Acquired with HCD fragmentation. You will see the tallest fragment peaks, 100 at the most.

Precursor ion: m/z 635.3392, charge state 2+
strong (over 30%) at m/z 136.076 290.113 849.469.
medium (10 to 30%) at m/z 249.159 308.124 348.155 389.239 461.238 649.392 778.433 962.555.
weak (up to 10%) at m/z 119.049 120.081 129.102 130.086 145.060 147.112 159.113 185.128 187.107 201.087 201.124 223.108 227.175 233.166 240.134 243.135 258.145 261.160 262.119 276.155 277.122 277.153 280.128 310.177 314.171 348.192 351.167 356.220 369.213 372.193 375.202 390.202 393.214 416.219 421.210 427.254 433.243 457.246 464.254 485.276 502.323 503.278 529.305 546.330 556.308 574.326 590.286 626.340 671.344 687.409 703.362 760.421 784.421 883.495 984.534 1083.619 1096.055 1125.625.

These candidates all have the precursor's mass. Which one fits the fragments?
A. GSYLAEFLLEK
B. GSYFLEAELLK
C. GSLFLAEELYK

A, i.e. GSYLAEFLLEK. b and y ions that find a matching peak: 12 for A, 6 for B and 6 for C.

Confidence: confident, 99%
Labelled peaks: F immonium (120.081); y1-H2O (129.102); y1-NH3 (130.086); Y immonium (136.076); b2 (145.060); y1 (147.112); LA internal (185.128); AE internal (201.087); LL internal (227.175); FL-CO internal (233.166); LE internal (243.135); YL-CO internal (249.159); y2-H2O (258.145); FL internal (261.160); y2 (276.155); YL internal (277.153); a3 (280.128); b3-H2O (290.113); b3 (308.124); LAE internal (314.171); AEF internal (348.155); YLA internal (348.192); LLE internal (356.220); EFL-H2O internal (372.193); y3 (389.239); EFL internal (390.202); a4 (393.214); b4 (421.210); LAEF internal (461.238); y4 (502.323); precursor-H2O++ (626.340); y5 (649.392); y6-H2O (760.421); y6 (778.433); y7 (849.469); y8 (962.555); y9 (1125.625)